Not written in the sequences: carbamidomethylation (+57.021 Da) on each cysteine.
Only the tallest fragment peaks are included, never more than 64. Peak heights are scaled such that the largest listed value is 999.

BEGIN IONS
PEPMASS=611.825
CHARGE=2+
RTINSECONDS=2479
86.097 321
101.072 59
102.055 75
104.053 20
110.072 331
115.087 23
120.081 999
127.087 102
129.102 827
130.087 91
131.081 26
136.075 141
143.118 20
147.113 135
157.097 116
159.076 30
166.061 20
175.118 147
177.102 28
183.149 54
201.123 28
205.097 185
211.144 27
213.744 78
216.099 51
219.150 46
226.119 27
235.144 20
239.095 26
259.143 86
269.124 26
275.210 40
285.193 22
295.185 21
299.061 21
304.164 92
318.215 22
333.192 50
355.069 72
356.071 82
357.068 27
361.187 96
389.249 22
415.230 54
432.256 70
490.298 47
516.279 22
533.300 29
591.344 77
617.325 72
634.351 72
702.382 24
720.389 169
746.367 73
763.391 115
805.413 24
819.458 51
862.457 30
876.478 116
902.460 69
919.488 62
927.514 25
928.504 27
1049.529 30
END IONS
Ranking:
#1 GVFGVETTNK(carb)K | favoured, 80%
#2 something else | outside chance, 20%
Marked peaks:
imm. E: 102.055
imm. F: 120.081
a2: 129.102
y1-NH3: 130.087
y1: 147.113
b2: 157.097
int FG-CO: 177.102
int FG: 205.097
int TN: 216.099
b3: 304.164
y2: 318.215
a4: 333.192
b4: 361.187
y3-NH3: 415.230
y3: 432.256
y4-NH3: 516.279
y4: 533.300
y5-NH3: 617.325
y5: 634.351
y6-NH3: 746.367
y6: 763.391
y7: 862.457
y8-NH3: 902.460
y8: 919.488
y9-NH3: 1049.529

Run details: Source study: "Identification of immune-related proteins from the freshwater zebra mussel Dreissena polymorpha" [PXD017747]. The material is from Dreissena polymorpha. Digestion of the proteins employed trypsin. Tandem mass spectra were obtained on Q Exactive HF.